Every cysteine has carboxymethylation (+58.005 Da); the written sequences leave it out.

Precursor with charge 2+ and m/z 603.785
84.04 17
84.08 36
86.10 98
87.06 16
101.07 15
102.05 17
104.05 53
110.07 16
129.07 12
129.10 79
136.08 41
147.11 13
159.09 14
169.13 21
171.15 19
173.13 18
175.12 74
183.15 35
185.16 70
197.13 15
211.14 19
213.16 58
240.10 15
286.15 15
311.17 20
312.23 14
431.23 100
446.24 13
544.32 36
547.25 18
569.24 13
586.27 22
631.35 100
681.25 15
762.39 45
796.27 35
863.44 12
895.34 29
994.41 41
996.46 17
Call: LVVVDCESER
Confidence: 99%
Alternatives: none
Modified residues: only the fixed ones; Elemental formula: C49H83N13O20S; Monoisotopic mass: 1205.5598 Da; Explained intensity: 38%; Cleavages seen: 6 of 9; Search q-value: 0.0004; Observed mass: 1205.555 Da; Residues whose order the peaks leave open: C6-E9
Interpreted peaks:
ion	m/z
immonium E-H2O	84.04
immonium L/I	86.10
immonium E	102.05
y1	175.12
a2	185.16
b2	213.16
y2-H2O	286.15
b3	312.23
y9++	547.25
y5	681.25
y6	796.27
y7	895.34
y8	994.41

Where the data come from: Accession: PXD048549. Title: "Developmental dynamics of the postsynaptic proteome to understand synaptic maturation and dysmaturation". The study's record names Callithrix jacchus and Mus musculus. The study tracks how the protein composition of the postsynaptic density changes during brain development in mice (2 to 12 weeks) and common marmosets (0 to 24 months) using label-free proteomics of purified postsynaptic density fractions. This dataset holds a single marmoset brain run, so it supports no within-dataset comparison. Sample conditions: health: normal; time: adult; extract: postsynaptic density fraction. Proteolysis: trypsin. Fragmentation was carried out by HCD, with Q Exactive HF-X as the instrument.